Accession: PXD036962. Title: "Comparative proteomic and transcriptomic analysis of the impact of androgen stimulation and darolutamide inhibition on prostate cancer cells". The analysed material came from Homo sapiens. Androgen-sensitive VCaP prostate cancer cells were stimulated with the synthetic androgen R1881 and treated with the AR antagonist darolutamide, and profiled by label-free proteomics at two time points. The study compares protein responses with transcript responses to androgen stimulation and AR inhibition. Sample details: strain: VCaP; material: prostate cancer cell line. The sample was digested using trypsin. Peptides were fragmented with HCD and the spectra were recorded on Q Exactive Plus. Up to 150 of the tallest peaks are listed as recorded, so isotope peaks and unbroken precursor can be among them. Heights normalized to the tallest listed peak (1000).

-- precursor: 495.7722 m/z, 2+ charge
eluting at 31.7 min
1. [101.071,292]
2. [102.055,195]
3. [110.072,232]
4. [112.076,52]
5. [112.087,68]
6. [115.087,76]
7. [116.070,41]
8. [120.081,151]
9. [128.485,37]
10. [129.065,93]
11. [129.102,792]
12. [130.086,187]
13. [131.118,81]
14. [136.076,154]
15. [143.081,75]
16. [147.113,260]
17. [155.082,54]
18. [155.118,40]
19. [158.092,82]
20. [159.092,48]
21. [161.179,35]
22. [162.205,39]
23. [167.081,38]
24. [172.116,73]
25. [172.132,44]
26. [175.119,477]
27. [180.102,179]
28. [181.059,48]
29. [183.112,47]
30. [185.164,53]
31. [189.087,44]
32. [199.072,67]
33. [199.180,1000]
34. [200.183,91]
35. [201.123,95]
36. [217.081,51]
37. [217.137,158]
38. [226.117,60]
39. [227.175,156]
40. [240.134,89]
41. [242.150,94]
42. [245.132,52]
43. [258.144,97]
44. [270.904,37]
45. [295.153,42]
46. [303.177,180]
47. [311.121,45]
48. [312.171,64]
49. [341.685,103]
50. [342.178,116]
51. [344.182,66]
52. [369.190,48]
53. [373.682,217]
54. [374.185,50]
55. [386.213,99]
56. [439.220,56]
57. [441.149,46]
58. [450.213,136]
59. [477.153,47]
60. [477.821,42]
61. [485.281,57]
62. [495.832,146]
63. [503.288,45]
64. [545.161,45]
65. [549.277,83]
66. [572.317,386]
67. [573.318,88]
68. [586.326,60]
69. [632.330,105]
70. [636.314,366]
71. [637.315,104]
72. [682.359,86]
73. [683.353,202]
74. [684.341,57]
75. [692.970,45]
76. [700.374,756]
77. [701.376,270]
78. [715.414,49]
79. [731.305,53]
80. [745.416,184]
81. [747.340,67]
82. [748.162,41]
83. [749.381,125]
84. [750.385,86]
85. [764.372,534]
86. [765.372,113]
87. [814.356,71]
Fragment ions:
* 101.071 = immonium Q
* 112.087 = immonium R-NH3
* 158.092 = y_1-NH3
* 175.119 = y_1
* 199.180 = a_2
* 200.183 = a_2 iso1
* 227.175 = b_2
* 303.177 = y_3
* 373.682 = y_7-H2O^2+
* 374.185 = y_7-H2O^2+ iso1
* 386.213 = y_4-CH4SO
* 450.213 = y_4
* 485.281 = y_5-CH4SO
* 549.277 = y_5
* 572.317 = y_6-CH4SO
* 573.318 = y_6-CH4SO iso1
* 636.314 = y_6
* 637.315 = y_6 iso1
* 700.374 = y_7-CH4SO
* 701.376 = y_7-CH4SO iso1
* 747.340 = y_7-NH3
* 764.372 = y_7
* 765.372 = y_7 iso1
ID: LIQSVM[+15.9949]GAR
Assignment confidence: 99%
Formula: C41H75N13O13S; Error: -3.0 ppm; Matched intensity: 48%; Bonds covered: 6 of 8